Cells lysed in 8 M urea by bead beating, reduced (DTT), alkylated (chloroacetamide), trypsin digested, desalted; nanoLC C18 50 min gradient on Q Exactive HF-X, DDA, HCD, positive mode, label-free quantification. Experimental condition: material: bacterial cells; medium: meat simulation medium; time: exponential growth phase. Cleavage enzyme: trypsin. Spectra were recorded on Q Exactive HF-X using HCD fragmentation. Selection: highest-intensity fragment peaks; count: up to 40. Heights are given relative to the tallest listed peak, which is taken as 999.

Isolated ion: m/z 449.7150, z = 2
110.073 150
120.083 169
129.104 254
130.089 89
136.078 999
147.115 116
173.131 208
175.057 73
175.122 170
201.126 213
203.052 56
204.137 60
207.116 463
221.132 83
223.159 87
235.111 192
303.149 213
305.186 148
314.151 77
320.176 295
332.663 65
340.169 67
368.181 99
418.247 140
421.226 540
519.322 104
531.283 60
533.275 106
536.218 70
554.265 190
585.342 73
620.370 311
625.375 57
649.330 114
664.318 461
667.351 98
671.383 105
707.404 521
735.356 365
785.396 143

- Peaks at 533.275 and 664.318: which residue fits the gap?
  gap=131.043; residue=methionine (M); residue mass=131.040

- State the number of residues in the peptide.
  Residues: 7.

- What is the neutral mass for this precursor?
  897.415 Da; that is (m/z − 1.00728) times 2.

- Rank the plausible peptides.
  YAMDRDK (confidence 0.99)

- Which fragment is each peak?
  136.078 Y immonium; 207.116 a2; 664.318 y5; 735.356 y6; 129.104 y1-H2O; 235.111 b2; 418.247 y3; 147.115 y1; 533.275 y4; 368.181 y6^2+; 130.089 y1-NH3; 332.663 y5^2+

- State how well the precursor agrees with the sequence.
  A theoretical m/z of 449.7080 puts the error at +15.6 ppm.

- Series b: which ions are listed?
  b2.

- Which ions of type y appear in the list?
  y1, y3, y4, y5 and y6.

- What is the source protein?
  2,3-bisphosphoglycerate-independent phosphoglycerate mutase (gpmI, A0A2R7ZYQ7, Carnobacterium divergens), residues 187 to 193; it is shared, with other genes numbering 3.